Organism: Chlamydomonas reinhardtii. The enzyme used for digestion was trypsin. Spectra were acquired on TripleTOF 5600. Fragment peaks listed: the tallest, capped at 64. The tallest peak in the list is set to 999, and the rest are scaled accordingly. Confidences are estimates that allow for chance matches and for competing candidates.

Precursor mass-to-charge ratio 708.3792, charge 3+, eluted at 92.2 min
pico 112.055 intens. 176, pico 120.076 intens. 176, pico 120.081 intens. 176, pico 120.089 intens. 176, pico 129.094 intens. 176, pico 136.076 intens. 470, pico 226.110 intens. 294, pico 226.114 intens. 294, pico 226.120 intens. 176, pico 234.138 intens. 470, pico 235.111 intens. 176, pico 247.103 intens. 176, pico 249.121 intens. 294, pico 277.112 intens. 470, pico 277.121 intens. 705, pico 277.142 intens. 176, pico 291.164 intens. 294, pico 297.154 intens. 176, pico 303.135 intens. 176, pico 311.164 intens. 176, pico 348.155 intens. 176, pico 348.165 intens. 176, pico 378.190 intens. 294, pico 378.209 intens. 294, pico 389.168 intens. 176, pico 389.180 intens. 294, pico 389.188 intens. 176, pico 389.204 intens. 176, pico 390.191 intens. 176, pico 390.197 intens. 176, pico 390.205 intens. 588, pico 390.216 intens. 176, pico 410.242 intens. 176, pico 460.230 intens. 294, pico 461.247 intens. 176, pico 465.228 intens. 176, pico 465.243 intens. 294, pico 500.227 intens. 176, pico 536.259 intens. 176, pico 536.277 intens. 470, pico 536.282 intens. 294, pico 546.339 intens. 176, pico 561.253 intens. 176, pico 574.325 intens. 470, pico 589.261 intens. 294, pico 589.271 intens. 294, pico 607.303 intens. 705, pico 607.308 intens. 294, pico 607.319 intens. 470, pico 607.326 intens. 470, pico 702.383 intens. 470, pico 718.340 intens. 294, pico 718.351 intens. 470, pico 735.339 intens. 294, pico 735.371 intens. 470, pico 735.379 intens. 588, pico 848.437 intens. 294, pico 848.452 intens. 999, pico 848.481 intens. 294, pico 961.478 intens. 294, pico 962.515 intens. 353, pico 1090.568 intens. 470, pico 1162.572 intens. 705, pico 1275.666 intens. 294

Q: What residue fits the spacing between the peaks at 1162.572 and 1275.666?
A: They sit 113.094 apart, and that matches leucine or isoleucine (L/I) (residue mass 113.084).

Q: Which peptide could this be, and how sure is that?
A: FELLAPQYAELLQAASSGSK (0.99)

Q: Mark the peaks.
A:
848.452 → y(9)
277.121 → b(2)
607.303 → y(7)
1162.572 → b(10)
390.205 → b(3)
136.076 → Imm-Y
574.325 → b(5)
718.351 → y(14)-NH3^2
735.371 → y(8)
1090.568 → y(11)
962.515 → b(8)
249.121 → a(2)
291.164 → y(3)
389.180 → int(PQY)
589.261 → int(PQYAE)
718.340 → y(8)-NH3
1275.666 → b(11)
120.081 → Imm-F
226.120 → int(PQ)
410.242 → int(LAPQ)
465.228 → y(5)
536.259 → y(6)

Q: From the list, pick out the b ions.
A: b2, b3, b5, b8, b10 and b11.

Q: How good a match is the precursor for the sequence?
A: That is an error of +9.9 ppm, since the calculated m/z is 708.3722.

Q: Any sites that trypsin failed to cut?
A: Zero missed sites.

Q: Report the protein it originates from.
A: ATP syntase-associated protein ASA1 (Asa1, Q85KI7), residues 244 to 263; it is shared, with other genes numbering 1.